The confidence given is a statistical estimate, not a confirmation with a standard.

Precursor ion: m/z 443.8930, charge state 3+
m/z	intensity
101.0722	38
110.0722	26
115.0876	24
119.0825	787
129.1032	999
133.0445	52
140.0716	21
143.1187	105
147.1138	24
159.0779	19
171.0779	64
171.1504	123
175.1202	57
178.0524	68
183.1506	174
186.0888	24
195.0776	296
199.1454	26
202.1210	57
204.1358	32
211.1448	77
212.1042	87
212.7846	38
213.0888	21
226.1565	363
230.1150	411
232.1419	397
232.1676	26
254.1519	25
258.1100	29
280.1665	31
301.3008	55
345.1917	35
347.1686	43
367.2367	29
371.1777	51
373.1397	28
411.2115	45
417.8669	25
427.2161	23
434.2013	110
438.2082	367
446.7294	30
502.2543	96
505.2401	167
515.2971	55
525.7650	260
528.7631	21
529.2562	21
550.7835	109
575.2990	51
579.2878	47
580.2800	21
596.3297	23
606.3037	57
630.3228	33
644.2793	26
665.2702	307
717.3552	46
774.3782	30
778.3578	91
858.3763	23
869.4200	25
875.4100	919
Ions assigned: y(1) = 175.12 | y(2) = 232.14 | y(3) = 347.17 | y(4) = 434.20 | y(5) = 505.24 | y(6) = 665.27 | y(7) = 778.36 | y(8) = 875.41 | y(8)^2+ = 438.21 | y(9)^2+ = 502.25 | y(10)^2+ = 550.78 | b(2) = 230.12 | y(8)-NH3 = 858.38 | y(11)-NH3^2+ = 606.30 | b(2)-H2O = 212.10 | b(2)-NH3 = 213.09 | a(2) = 202.12 | internal AS = 159.08 | internal PI-CO = 183.15 | internal PI = 211.14 | internal PK = 226.16 | internal PIC[Carbamidomethyl] = 371.18 | internal PKPIC[Carbamidomethyl] = 596.33 | internal PIC[Carbamidomethyl]ASD = 644.28 | Q immonium = 101.07 | C(cam) immonium = 133.04
ID: TQPKPIC[Carbamidomethyl]ASDGR (confidence 0.99)
Modified residues: carbamidomethylation on C7
Precursor error: +4.9 ppm
Source protein: SPARC-related modular calcium-binding protein 1 (SMOC1, Q9H4F8)
Residues: 50-61
Protein's organism: Homo sapiens
Order taken from the database: T1-Q2

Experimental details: The sample was obtained from Homo sapiens. Sample details: material: explant culture medium; clinical group: normal (Collins grade 0-1); treatment: mechanical injury + TNF-alpha/IL-6/sIL-6R; dose: 60% strain impact; 25 ng/mL TNF-alpha + 50 ng/mL IL-6 + 250 ng/mL sIL-6R; time: pooled medium days 3-21; medium: low-glucose phenol red-free DMEM. Protease for the digest: trypsin. Instrument and fragmentation method: Q Exactive HF-X, HCD.